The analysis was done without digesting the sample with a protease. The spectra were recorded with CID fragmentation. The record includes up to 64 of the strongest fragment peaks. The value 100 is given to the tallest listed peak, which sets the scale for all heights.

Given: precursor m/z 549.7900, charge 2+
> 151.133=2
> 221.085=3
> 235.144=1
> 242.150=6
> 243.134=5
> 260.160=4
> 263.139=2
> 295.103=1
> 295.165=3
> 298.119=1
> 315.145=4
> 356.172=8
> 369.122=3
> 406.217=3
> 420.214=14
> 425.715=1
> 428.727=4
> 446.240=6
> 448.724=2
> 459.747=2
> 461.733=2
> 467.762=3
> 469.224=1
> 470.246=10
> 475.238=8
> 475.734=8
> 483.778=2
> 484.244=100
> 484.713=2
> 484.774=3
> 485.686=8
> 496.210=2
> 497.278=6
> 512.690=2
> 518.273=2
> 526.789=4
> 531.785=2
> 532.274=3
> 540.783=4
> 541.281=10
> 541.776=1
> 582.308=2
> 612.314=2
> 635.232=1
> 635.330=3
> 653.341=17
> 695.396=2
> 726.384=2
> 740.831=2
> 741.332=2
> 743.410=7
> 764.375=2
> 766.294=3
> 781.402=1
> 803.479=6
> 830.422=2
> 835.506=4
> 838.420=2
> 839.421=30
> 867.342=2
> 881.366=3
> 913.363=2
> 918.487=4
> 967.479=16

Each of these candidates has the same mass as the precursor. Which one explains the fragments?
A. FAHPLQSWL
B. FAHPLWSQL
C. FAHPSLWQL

Answer: C (FAHPSLWQL). The matched b and y ions number 5 for A, 7 for B and 9 for C.

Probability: 99%
Peak annotations:
ion	m/z
y_2-H2O	242.150
y_2-NH3	243.134
y_2	260.160
internal-WQ	315.145
b_3	356.172
b_7++	420.214
y_3	446.240
b_8-H2O++	475.238
b_8-NH3++	475.734
b_8++	484.244
precursor-H2O++	540.783
precursor-NH3++	541.281
internal-PSLWQ	612.314
b_6-H2O	635.330
b_6	653.341
y_6-NH3	726.384
y_6	743.410
b_7	839.421
b_8	967.479